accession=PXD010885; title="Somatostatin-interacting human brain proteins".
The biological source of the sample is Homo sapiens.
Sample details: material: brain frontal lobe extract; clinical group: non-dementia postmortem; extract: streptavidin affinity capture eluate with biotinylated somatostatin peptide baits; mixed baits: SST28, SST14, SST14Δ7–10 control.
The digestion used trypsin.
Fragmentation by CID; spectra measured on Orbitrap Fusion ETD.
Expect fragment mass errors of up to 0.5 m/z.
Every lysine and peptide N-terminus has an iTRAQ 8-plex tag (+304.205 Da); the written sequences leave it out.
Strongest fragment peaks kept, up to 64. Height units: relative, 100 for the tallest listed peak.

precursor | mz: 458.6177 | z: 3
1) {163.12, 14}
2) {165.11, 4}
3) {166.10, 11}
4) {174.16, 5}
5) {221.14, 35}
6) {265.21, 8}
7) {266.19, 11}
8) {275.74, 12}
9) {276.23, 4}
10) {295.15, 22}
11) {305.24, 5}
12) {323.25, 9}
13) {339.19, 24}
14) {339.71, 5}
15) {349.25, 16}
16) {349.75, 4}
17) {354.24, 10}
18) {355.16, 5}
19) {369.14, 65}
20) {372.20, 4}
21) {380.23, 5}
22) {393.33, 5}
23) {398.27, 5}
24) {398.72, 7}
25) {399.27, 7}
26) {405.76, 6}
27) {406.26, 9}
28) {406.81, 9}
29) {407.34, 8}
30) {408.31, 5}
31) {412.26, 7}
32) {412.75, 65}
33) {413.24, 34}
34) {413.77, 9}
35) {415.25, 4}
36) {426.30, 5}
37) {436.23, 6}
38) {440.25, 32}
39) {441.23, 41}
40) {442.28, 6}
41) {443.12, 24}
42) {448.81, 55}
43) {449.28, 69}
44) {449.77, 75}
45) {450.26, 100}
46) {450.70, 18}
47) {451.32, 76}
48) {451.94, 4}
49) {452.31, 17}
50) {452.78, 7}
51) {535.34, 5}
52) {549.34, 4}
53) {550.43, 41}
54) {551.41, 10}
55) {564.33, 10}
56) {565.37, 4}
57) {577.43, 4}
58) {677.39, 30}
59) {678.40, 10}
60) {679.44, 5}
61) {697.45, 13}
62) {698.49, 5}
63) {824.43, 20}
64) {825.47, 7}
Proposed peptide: ATSIFVK (highly likely, 90%)
Chemical formula: C50[13C]14H108N14[15N]2O16 | Error: -16.5 ppm | Cleavages seen: 5 of 6 | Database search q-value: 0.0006 | Protein: Parathyroid hormone 2 receptor (PTH2R, P49190) | Residues: 191-197 | Precursor neutral mass: 1372.831 Da
Identified fragments: 451.32: y1, 449.77: y5++, 412.75: b5++, 550.43: y2, 677.39: b4, 339.19: b4++, 824.43: b5, 349.25: y3++, 697.45: y3, 275.74: y2++, 551.41: y2 M+1, 678.40: b4 M+1, 564.33: b3, 406.26: y4++, 825.47: b5 M+1, 698.49: y3 M+1, 565.37: b3 M+1